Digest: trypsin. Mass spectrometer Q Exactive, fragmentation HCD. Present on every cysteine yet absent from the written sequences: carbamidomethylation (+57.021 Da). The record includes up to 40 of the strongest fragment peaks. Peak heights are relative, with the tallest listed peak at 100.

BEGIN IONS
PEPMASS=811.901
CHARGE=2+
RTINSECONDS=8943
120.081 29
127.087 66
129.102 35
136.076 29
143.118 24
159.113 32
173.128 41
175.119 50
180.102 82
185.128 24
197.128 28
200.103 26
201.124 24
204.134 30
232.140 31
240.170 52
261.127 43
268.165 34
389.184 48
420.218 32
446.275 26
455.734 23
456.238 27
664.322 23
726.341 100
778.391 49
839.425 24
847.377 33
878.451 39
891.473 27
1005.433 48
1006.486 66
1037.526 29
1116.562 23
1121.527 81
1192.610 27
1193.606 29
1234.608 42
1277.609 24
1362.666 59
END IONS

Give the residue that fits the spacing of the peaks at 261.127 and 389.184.
Here the gap is 128.057, a match for glutamine (Q) with its residue mass of 128.059.

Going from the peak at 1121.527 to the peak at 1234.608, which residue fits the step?
The spacing of 113.081 matches leucine or isoleucine (L/I), whose residue mass is 113.084.

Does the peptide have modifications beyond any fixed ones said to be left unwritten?
Yes. What should be reported: oxidation on M2.

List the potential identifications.
1. LM(+15.99)QLDDLCTATLGR (99%)

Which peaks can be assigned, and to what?
175.119 [y1]; 197.128 [b2-CH4SO]; 232.140 [y2]; 261.127 [b2]; 389.184 [b3]; 446.275 [y4]; 778.391 [y7]; 891.473 [y8]; 1005.433 [b8]; 1121.527 [y10]; 1234.608 [y11]; 1362.666 [y12]